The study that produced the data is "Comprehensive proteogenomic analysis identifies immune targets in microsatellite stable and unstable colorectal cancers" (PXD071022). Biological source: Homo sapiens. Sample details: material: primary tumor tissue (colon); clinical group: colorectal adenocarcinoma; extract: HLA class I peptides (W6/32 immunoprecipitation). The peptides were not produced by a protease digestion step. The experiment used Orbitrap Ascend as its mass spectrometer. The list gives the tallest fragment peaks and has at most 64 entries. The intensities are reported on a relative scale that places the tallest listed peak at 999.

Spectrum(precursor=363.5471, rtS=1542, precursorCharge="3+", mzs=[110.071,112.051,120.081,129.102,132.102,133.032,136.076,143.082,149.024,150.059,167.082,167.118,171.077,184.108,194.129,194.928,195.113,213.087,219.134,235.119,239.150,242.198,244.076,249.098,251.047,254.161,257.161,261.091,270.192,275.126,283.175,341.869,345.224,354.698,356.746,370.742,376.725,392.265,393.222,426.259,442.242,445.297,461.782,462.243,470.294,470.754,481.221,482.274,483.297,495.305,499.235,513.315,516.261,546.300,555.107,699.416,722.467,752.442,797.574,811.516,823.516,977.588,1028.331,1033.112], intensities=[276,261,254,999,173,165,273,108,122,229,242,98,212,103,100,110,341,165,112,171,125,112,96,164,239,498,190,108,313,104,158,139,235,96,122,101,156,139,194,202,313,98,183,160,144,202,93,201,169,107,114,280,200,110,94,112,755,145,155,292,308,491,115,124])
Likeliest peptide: RLKDKVAQM (confidence 0.99)
Formula: C46H85N15O13S
Precursor error: +2.1 ppm
Share of listed intensity explained: 22%
Cleavages seen: 5 of 8
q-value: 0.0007
From protein: Calcium-binding and coiled-coil domain-containing protein 1 (CALCOCO1, Q9P1Z2)
Location: 316-324
Neutral mass: 1087.619 Da
Stretches of unproven order: R1-L2, K3-D4, K5-V6
Fragment ions:
722.47	b6-H2O
270.19	b2
811.52	b7
513.32	b4
150.06	y1
257.16	b4^2+
461.78	b8-NH3^2+
470.29	b8^2+
242.20	a2
261.09	y2-NH3
495.31	b4-H2O
370.74	b6^2+